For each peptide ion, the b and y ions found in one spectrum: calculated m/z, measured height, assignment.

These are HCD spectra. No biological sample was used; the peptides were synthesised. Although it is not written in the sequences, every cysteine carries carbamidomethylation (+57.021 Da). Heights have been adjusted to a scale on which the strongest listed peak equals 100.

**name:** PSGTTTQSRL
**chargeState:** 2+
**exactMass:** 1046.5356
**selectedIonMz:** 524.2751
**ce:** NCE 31
185.092=17 b2
242.114=6 b3
343.161=4 b4
375.235=4 y3
503.294=8 y4
604.341=16 y5
705.389=23 y6
806.437=10 y7
863.458=58 y8
950.490=100 y9
//

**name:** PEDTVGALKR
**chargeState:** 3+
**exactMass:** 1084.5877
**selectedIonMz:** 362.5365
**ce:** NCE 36
175.119=55 y1
208.653=4 y3²⁺
227.103=19 b2
244.171=4 y4²⁺
272.682=7 y5²⁺
303.214=25 y2
322.216=3 y6²⁺
342.130=33 b3
416.298=27 y3
443.177=17 b4
487.335=16 y4
544.357=100 y5
643.425=19 y6
744.473=7 y7
859.500=2 y8
//

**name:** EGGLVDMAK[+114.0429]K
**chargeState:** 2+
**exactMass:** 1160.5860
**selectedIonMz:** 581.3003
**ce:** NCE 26
147.113=15 y1
187.071=2 b2
244.093=10 b3
357.177=16 b4
389.251=7 y2
403.215=5 y6²⁺
456.245=8 b5
459.758=3 y7²⁺
460.288=15 y3
488.268=7 y8²⁺
591.328=20 y4
706.355=100 y5
773.350=2 b8
805.424=63 y6
918.508=7 y7
975.529=4 y8
1015.488=3 b9
//

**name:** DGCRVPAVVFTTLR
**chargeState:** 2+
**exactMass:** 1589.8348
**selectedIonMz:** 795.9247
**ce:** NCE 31
175.119=6 y1
333.086=1 b3
477.745=2 b9²⁺
489.187=4 b4
588.256=2 b5
736.435=1 y6
738.411=100 y13²⁺
855.414=2 b8
954.483=3 b9
1003.594=13 y9
1101.551=1 b10
1102.662=4 y10
1416.730=1 b13
//

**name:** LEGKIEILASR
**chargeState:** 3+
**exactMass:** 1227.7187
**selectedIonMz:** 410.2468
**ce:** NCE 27
175.119=15 y1
223.640=8 y4²⁺
243.134=31 b2
262.151=17 y2
333.188=99 y3
335.692=4 b6²⁺
392.234=6 b7²⁺
428.250=25 b4
446.272=100 y4
465.293=14 y8²⁺
493.803=77 y9²⁺
541.334=17 b5
558.325=77 y10²⁺
559.356=55 y5
670.377=41 b6
688.399=96 y6
783.461=29 b7
801.483=82 y7
//

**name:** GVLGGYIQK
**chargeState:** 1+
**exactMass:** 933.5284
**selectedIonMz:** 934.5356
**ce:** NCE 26
270.181=6 b3
275.171=40 y2
384.224=13 b5
388.255=73 y3
547.287=100 b6
551.319=24 y4
608.340=24 y5
660.372=74 b7
665.362=80 y6
778.446=66 y7
788.430=39 b8
//

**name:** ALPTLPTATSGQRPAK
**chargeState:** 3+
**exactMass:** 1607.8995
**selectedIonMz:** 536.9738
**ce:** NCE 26
185.128=12 b2
557.304=57 y11²⁺
613.846=25 y12²⁺
656.384=2 y6
664.370=20 y13²⁺
712.896=100 y14²⁺
743.416=4 y7
844.464=2 y8
915.501=2 y9
1113.601=9 y11
//

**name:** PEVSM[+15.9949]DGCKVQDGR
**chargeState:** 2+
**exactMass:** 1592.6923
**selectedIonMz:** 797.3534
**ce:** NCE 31
227.103=66 b2
232.140=100 y2
326.171=35 b3
347.167=12 y3
475.226=37 y4
574.294=21 y5
634.772=24 y11²⁺
675.265=15 b6
684.306=39 y12²⁺
702.389=13 y6
748.827=23 y13²⁺
919.441=58 y8
1020.412=17 b9
1034.468=40 y9
1268.536=31 y11
1362.566=20 b12
//